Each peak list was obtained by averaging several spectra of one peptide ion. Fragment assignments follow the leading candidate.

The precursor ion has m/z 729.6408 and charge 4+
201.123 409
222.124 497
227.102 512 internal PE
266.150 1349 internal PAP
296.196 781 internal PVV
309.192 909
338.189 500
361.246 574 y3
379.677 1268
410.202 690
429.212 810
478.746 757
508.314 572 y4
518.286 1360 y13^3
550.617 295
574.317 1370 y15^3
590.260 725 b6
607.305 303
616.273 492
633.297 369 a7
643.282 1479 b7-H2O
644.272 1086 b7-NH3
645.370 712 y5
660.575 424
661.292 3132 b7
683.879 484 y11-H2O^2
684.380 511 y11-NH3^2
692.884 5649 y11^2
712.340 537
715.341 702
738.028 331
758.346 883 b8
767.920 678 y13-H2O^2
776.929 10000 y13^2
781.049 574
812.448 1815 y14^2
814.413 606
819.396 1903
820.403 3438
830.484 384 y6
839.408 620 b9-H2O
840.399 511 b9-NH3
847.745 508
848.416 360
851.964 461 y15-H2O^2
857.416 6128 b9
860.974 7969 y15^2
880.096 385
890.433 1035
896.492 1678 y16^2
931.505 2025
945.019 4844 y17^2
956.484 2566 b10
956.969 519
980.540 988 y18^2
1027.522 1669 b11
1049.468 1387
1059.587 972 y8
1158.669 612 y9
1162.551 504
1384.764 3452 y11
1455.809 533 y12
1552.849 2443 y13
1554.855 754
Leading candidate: FGQGEAAPVVAPAPAPAPEVQTK(cam)HFTLK (toss-up, 55%); or FGQGEAAPVVAPAPAPAPEVQTKH(cam)FTLK (toss-up, 45%)
These differ only in where the modification sits.
Protein: Outer membrane protein A (ompA, P0A910); Location: 191-218

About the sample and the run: organism=Escherichia coli. Fragmentation was carried out by HCD.